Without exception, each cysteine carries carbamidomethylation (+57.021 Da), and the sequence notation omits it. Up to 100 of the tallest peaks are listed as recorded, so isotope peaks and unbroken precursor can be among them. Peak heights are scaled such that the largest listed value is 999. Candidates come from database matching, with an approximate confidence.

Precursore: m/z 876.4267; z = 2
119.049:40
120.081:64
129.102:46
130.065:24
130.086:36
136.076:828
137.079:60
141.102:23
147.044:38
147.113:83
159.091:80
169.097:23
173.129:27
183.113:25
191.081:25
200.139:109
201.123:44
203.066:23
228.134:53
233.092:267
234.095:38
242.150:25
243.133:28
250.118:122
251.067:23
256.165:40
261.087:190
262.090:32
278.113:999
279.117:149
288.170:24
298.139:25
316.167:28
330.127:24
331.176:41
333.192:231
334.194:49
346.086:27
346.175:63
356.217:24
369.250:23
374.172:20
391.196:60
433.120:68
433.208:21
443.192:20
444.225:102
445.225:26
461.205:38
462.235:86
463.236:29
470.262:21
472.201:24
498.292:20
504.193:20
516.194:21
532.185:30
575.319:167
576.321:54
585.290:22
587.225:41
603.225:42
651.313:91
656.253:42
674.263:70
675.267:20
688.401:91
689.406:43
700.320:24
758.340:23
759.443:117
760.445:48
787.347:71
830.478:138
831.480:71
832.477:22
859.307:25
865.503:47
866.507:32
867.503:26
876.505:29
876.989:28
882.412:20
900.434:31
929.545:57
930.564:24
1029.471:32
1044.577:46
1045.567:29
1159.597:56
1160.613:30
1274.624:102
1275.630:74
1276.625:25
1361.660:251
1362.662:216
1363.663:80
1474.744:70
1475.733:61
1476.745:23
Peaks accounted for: 147.11 (y_1) | 333.19 (y_2) | 462.24 (y_3) | 575.32 (y_4) | 688.40 (y_5) | 759.44 (y_6) | 830.48 (y_7) | 929.55 (y_8) | 1044.58 (y_9) | 1159.60 (y_10) | 1274.62 (y_11) | 1361.66 (y_12) | 1474.74 (y_13) | 278.11 (b_2) | 391.20 (b_3) | 129.10 (y_1-H2O) | 130.09 (y_1-NH3) | 316.17 (y_2-NH3) | 444.23 (y_3-H2O) | 261.09 (b_2-NH3) | 374.17 (b_3-NH3) | 461.21 (b_4-NH3) | 250.12 (a_2) | 173.13 (internal IS-CO) | 183.11 (internal IS-H2O) | 200.14 (internal NI-CO) | 201.12 (internal IS) | 203.07 (internal SD) | 228.13 (internal NI) | 242.15 (internal VAA) | 243.13 (internal LE) | 256.17 (internal AAL) | 330.13 (internal DDV) | 346.09 (internal DDD) | 356.22 (internal LLE) | 369.25 (internal AALL) | 433.12 (internal SDDD) | 136.08 (Imm-Y) | 159.09 (Imm-W) | 137.08 (Imm-Y iso1) | 262.09 (b_2-NH3 iso1) | 279.12 (b_2 iso1) | 334.19 (y_2 iso1) | 445.23 (y_3-H2O iso1) | 463.24 (y_3 iso1) | 576.32 (y_4 iso1) | 689.41 (y_5 iso1) | 760.45 (y_6 iso1) | 831.48 (y_7 iso1) | 832.48 (y_7 iso2) | 1275.63 (y_11 iso1) | 1276.63 (y_11 iso2) | 1362.66 (y_12 iso1) | 1363.66 (y_12 iso2)
Candidates, best first:
1) YNISDDDVAALLEWK: very high, 99%
Mods: none
Bonds covered: 13 of 14
Species: Chlorella vulgaris
Precursor neutral mass: 1750.839 Da
Order not shown by the fragments: Y1-N2

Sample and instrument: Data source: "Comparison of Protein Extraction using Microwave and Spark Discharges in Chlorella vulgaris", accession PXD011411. The sample was prepared from Chlorella vulgaris. Experimental condition: material: whole cells; treatment: spark discharge; extract: pellet; time: directly processed. enzyme=trypsin. Run on Q Exactive, fragmented with HCD.